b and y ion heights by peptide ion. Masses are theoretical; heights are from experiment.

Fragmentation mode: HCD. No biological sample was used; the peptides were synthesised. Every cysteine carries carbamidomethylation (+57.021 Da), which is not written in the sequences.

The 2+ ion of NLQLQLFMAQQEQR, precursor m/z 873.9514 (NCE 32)
(1037.48 1000) (y8)
(356.19 770) (b3)
(1150.57 750) (y9)
(1278.63 640) (y10)
(890.41 630) (y7)
(1391.71 530) (y11)
(759.37 460) (y6)
(228.13 280) (b2)
(175.12 230) (y1)
(469.28 230) (b4)
(688.34 190) (y5)
(560.28 180) (y4)
(303.18 150) (y2)
(1519.77 120) (y12)
(432.22 90) (y3)
(710.42 90) (b6)
(597.34 80) (b5)

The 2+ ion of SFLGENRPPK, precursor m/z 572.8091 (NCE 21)
(455.76 1000) (y8^2+)
(235.11 720) (b2)
(797.43 670) (y7)
(910.51 280) (y8)
(341.22 210) (y3)
(348.19 210) (b3)
(611.36 210) (y5)
(804.40 140) (b7)
(399.22 100) (y7^2+)
(529.29 100) (y9^2+)
(740.40 80) (y6)
(534.26 60) (b5)
(405.21 50) (b4)
(497.32 40) (y4)
(147.11 20) (y1)
(244.17 20) (y2)
(402.70 20) (b7^2+)
(499.76 20) (b9^2+)
(648.30 10) (b6)

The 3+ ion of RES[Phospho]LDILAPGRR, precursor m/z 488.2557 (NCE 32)
(391.75 1000) (y7^2+)
(485.29 730) (y4)
(243.15 500) (y4^2+)
(794.34 450) (b6)
(681.26 440) (b5)
(175.12 330) (y1)
(556.33 320) (y5)
(278.67 240) (y5^2+)
(505.81 120) (y9^2+)
(335.21 110) (y6^2+)
(286.15 100) (b2)
(907.43 100) (b7)
(669.42 70) (y6)
(449.27 60) (y8^2+)
(388.24 40) (y3)
(978.47 30) (b8)
(644.82 10) (b11^2+)

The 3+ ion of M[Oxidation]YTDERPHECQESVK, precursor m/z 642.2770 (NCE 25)
(807.86 1000) (y13^2+)
(699.83 273) (y11^2+)
(889.39 273) (y14^2+)
(311.11 182) (b2)
(757.34 182) (y12^2+)
(147.11 91) (y1)